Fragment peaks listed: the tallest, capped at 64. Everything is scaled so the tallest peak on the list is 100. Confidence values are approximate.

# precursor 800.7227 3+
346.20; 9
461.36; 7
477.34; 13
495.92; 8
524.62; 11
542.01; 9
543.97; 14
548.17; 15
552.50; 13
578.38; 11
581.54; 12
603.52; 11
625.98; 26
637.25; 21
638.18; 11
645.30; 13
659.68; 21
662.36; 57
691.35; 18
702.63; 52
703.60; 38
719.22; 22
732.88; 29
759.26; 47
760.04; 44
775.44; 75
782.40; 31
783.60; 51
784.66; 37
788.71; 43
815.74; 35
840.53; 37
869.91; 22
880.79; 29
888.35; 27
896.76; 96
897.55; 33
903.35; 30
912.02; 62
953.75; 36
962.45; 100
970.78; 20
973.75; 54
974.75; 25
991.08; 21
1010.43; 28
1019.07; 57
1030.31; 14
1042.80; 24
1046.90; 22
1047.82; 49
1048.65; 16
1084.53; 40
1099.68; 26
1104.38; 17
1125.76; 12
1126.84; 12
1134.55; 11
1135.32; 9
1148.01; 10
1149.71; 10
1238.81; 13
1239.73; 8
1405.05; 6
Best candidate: MTMITPIDK(+8)NDDELLNSFER(+10)
Assignment confidence: high, 99%
PTMs: a heavy SILAC label on K9 and a heavy SILAC label on R20
Calculated monoisotopic mass: 2399.1468 Da
Precursor mass error: -0.2 ppm
Intensity explained: 34%
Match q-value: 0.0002
Order not fixed by the main ion series: M1-T2, P6-D8, K9-E13, F18-R20
Fragment ions: 346.20 b_3-H2O, 461.36 y_3, 477.34 b_4, 548.17 y_4, 578.38 b_5, 625.98 b_11-H2O 2+, 645.30 y_5-NH3, 662.36 y_5, 775.44 y_6, 869.91 b_15 2+, 888.35 y_7, 903.35 b_8, 912.02 y_15 2+, 962.45 y_16 2+, 970.78 b_17 2+, 1019.07 y_17 2+, 1084.53 y_18 2+, 1099.68 b_19-H2O 2+

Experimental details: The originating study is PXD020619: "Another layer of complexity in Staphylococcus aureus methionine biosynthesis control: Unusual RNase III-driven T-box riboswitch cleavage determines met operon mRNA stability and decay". The sample is from Staphylococcus aureus subsp. aureus str. Newman. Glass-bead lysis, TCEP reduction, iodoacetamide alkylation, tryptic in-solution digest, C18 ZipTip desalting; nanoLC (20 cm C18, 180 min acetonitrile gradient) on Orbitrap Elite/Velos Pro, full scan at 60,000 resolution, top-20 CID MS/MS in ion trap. Experimental condition: strain: Newman; material: cells; medium: chemically defined medium without methionine; treatment: methionine addition after methionine deprivation; dose: 10 mM methionine. The digestion used trypsin. Low-resolution MS/MS; allow 0.5 m/z on fragment masses.